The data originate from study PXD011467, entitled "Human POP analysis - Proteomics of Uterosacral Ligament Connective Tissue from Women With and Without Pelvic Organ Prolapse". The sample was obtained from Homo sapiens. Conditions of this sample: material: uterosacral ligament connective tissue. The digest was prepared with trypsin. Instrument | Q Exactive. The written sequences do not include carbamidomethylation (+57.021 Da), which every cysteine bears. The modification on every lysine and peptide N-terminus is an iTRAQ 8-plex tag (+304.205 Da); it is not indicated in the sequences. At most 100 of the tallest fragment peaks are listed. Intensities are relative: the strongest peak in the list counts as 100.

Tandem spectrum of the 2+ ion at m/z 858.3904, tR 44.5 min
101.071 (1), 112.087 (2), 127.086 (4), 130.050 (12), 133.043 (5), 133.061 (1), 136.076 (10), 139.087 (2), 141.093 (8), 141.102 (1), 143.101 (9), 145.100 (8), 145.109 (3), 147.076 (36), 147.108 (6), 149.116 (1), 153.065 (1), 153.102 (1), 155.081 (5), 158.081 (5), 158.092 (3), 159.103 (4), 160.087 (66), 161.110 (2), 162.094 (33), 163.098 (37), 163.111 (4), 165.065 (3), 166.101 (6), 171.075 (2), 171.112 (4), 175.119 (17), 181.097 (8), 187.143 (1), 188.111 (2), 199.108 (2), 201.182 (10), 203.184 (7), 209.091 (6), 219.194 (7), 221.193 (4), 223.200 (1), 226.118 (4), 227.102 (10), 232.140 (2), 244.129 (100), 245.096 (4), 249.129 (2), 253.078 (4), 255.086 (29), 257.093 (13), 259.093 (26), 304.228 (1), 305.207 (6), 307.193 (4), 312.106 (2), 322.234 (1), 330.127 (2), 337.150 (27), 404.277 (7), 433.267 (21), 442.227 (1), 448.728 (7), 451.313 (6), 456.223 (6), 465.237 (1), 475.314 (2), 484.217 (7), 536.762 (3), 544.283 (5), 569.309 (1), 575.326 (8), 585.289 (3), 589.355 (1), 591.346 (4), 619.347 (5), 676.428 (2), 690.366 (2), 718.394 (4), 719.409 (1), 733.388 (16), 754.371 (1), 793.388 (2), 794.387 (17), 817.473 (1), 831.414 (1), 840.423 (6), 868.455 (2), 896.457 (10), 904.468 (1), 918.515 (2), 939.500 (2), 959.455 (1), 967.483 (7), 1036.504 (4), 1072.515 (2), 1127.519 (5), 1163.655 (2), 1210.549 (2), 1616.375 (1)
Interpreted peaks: {"244.129": "y2", "147.076": "y1", "433.267": "b1", "733.388": "b3", "130.050": "y1-NH3", "896.457": "b4", "227.102": "y2-NH3", "136.076": "immonium Y", "967.483": "b5", "133.043": "immonium C(cam)", "1127.519": "b6", "619.347": "b2", "591.346": "a2", "226.118": "y2-H2O", "868.455": "a4", "1210.549": "b7-CH4SO", "442.227": "y4", "101.071": "immonium Q"}
Leading candidate: QWNYACM(ox)PTPQ (very strong)
Elemental formula: C68[13C]7H110N19[15N]O22S2; Bonds covered: 9 of 10; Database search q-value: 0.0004; From protein: Dermatopontin (DPT, Q07507); Organism: Homo sapiens; Precursor neutral mass: 1714.766 Da; Peptide ends: one end was not made by the enzyme